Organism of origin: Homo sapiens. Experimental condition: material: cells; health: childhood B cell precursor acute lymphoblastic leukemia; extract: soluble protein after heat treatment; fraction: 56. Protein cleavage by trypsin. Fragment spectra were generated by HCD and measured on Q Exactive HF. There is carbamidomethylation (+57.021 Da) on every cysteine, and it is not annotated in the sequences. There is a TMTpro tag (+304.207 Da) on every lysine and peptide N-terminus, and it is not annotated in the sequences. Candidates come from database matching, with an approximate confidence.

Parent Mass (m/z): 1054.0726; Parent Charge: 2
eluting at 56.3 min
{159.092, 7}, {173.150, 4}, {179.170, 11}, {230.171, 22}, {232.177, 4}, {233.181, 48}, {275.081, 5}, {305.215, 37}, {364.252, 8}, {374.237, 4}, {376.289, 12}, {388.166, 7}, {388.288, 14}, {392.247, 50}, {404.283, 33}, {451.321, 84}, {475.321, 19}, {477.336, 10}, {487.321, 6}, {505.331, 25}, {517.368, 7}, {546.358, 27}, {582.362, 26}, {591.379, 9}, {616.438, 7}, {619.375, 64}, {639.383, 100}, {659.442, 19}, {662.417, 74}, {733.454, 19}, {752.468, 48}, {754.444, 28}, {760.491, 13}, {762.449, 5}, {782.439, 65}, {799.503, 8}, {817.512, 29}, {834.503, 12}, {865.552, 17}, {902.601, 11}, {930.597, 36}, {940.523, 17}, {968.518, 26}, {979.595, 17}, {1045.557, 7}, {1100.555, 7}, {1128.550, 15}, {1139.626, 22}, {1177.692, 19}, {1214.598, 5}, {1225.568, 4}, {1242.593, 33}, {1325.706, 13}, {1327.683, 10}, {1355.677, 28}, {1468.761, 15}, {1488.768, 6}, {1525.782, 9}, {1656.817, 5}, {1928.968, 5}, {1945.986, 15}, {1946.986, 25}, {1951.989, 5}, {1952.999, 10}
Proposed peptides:
- SLNYWCNLLGMK (99%)
Formula: C83[13C]14H153N19[15N]4O24S2
Calculated mass: 2106.1251 Da
Precursor mass error: +2.6 ppm
Matched intensity: 62%
Neutral mass: 2106.131 Da
Order not fixed by the main ion series: none
Peak assignments:
{159.092, 7} "imm(W)", {173.150, 4} "unassigned", {179.170, 11} "unassigned", {230.171, 22} "unassigned", {232.177, 4} "unassigned", {233.181, 48} "unassigned", {275.081, 5} "internal-CN", {305.215, 37} "whole tag", {364.252, 8} "a1", {374.237, 4} "unassigned", {376.289, 12} "unassigned", {388.166, 7} "internal-CNL", {388.288, 14} "unassigned", {392.247, 50} "b1", {404.283, 33} "unassigned", {451.321, 84} "y1", {475.321, 19} "unassigned", {477.336, 10} "a2", {487.321, 6} "b2-H2O", {505.331, 25} "b2", {517.368, 7} "unassigned", {546.358, 27} "unassigned", {582.362, 26} "y2", {591.379, 9} "a3", {616.438, 7} "unassigned", {619.375, 64} "b3", {639.383, 100} "y3", {659.442, 19} "unassigned", {662.417, 74} "unassigned", {733.454, 19} "unassigned", {752.468, 48} "y4", {754.444, 28} "a4", {760.491, 13} "unassigned", {762.449, 5} "unassigned", {782.439, 65} "b4", {799.503, 8} "unassigned", {817.512, 29} "unassigned", {834.503, 12} "unassigned", {865.552, 17} "y5", {902.601, 11} "unassigned", {930.597, 36} "unassigned", {940.523, 17} "a5", {968.518, 26} "b5", {979.595, 17} "y6", {1045.557, 7} "precursor-NH3^2", {1100.555, 7} "a6", {1128.550, 15} "b6", {1139.626, 22} "y7", {1177.692, 19} "unassigned", {1214.598, 5} "a7", {1225.568, 4} "b7-NH3", {1242.593, 33} "b7", {1325.706, 13} "y8", {1327.683, 10} "a8", {1355.677, 28} "b8", {1468.761, 15} "b9", {1488.768, 6} "y9", {1525.782, 9} "b10", {1656.817, 5} "b11", {1928.968, 5} "unassigned", {1945.986, 15} "unassigned", {1946.986, 25} "unassigned", {1951.989, 5} "unassigned", {1952.999, 10} "unassigned"